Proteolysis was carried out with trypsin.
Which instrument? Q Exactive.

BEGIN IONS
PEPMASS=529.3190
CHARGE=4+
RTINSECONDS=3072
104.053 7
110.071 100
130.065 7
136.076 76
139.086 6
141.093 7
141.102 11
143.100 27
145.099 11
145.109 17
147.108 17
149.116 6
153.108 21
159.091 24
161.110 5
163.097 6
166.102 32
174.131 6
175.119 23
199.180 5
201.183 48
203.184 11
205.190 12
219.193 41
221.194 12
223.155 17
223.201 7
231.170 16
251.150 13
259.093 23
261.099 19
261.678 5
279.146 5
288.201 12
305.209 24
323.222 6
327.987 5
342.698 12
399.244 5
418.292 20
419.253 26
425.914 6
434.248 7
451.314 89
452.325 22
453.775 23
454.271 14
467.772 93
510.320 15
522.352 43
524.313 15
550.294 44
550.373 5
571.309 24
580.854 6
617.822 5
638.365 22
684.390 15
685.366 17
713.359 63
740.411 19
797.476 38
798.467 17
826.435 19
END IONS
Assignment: no confident match
Precursor neutral mass: 2113.247 Da